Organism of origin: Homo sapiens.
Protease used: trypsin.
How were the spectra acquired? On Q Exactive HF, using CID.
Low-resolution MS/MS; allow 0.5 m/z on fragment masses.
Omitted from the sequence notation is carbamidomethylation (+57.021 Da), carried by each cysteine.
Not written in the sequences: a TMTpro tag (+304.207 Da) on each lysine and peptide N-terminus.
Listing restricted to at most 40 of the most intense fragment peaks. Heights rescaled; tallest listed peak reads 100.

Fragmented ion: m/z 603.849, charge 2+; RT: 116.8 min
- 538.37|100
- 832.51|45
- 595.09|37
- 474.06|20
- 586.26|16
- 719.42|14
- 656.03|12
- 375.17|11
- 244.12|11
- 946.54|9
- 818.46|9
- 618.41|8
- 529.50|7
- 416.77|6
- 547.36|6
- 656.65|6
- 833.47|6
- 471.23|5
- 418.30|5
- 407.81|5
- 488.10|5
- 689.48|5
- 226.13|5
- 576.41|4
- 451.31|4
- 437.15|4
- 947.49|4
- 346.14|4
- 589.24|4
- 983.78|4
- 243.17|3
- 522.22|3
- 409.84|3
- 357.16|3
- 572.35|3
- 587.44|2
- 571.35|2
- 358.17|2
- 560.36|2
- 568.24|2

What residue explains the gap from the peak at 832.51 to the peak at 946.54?
The step is 114.03; asparagine (N) has residue mass 114.04 and matches it.

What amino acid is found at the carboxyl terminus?
Residue: leucine or isoleucine (L/I).

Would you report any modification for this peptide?
Modifications to report: none.

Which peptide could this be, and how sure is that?
LEATINEL (confidence 99%)

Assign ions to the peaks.
832.51 [b5], 595.09 [precursor-H2O^2], 719.42 [b4], 375.17 [y3], 244.12 [y2-NH3], 946.54 [b6], 618.41 [b3], 547.36 [b2], 833.47 [b5 isotope], 471.23 [y4-NH3], 418.30 [b1], 947.49 [b6 isotope], 589.24 [y5], 243.17 [y2-H2O], 357.16 [y3-H2O], 572.35 [y5-NH3], 571.35 [y5-H2O]

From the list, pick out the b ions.
b1, b2, b3, b4, b5 and b6.